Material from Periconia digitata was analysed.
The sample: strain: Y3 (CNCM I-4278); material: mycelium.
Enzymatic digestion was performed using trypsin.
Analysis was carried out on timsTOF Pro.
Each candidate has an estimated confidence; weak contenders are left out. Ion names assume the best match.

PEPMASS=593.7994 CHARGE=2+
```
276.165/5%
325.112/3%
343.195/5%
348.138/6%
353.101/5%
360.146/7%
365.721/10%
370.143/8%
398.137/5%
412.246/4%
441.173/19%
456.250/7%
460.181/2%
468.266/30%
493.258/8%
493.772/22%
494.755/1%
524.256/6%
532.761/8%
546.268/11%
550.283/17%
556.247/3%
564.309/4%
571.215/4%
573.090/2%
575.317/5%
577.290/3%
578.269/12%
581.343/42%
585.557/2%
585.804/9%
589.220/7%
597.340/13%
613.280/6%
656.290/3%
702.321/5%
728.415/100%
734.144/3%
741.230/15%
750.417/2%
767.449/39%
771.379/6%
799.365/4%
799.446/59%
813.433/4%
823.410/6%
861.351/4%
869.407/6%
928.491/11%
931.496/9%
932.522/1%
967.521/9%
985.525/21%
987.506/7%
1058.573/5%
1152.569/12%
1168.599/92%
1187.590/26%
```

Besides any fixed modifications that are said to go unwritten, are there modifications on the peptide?
No, nothing to report.

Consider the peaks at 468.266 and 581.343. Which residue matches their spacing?
Measured gap 113.077 versus residue mass 113.084: a match to leucine or isoleucine (L/I).

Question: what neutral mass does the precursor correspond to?
The value is 1185.584 Da, the product of (m/z − 1.00728) and 2.

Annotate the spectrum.
y4 = 468.266; y5 +L = 581.343; y6 +F = 728.415; y7 +A = 799.446; y8 +E = 928.491; y9 +G = 985.525; y9++ = 493.258; y10++ +N = 550.283; y9-H2O = 967.521; b4-H2O = 370.143; b5-H2O = 441.173; b6-NH3 = 589.220; b7-NH3 = 702.321

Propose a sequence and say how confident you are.
SNGEAFLGHVR (confidence 99%)

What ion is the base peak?
The peak at m/z 728.415 is the ion y6, which here means the last 6 residues (FLGHVR), charge 1+.

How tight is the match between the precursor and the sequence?
theoretical_mz=593.8018; error=-4.1 ppm.

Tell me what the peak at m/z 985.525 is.
mz=985.525; ion=y9; description=the last 9 residues (GEAFLGHVR), charge 1+

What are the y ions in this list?
y4, y5, y6, y7, y8, y9 and y10.